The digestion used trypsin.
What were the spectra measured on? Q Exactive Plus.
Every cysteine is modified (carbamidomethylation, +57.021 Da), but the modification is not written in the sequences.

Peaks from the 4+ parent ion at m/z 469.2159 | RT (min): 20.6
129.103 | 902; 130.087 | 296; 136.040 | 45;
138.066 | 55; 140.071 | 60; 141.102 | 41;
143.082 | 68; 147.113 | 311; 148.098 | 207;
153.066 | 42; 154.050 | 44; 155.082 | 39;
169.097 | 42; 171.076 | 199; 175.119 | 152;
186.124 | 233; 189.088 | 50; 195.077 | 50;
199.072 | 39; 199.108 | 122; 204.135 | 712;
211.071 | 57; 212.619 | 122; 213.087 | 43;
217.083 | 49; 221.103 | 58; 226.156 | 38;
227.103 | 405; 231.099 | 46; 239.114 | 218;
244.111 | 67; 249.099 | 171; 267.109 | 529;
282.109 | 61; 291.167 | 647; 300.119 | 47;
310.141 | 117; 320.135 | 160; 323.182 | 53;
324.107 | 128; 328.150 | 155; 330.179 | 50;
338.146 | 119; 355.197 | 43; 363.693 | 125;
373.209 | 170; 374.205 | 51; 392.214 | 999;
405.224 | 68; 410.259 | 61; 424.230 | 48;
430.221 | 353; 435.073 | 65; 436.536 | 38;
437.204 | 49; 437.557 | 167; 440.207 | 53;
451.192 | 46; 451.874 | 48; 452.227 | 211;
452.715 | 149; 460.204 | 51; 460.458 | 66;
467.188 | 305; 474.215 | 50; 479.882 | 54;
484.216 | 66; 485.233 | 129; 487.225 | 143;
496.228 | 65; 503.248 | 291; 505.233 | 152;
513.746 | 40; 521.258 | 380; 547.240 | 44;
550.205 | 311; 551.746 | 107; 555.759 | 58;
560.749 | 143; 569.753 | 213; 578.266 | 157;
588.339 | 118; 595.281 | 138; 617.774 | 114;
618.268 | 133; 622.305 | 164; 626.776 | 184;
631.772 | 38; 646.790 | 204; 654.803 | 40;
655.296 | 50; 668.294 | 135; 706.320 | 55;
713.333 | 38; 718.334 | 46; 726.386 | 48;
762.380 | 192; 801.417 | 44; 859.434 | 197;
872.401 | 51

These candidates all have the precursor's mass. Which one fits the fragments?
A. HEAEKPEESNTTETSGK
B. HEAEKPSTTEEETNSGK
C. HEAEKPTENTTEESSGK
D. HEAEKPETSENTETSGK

D
Matched b and y ion counts: 12 for A, 8 for B, 7 for C and 14 for D.

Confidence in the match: 0.99
Fragment ions:
- y1-H2O, 129.10
- y1-NH3, 130.09
- y1, 147.11
- internal TS-H2O, 171.08
- y2-H2O, 186.12
- internal TS, 189.09
- internal SE-H2O, 199.07
- internal PE-CO, 199.11
- y2, 204.14
- internal ET-H2O, 213.09
- internal SE, 217.08
- internal KP, 226.16
- internal PE, 227.10
- internal ET, 231.10
- a2, 239.11
- b2-H2O, 249.10
- b2, 267.11
- y3, 291.17
- internal PET-H2O, 310.14
- b3-H2O, 320.14
- internal PET, 328.15
- b3, 338.15
- internal EKP, 355.20
- y4-H2O, 374.21
- y4, 392.21
- b12^3+, 451.87
- b8-H2O^2+, 452.72
- b4, 467.19
- b9-H2O^2+, 496.23
- y5-H2O, 503.25
- b9^2+, 505.23
- y5, 521.26
- b10-H2O^2+, 560.75
- b10^2+, 569.75
- b5, 595.28
- b11-H2O^2+, 617.77
- b11-NH3^2+, 618.27
- y6, 622.31
- b11^2+, 626.78
- y12-NH3^2+, 631.77
- b12-H2O^2+, 668.29
- y7-H2O, 718.33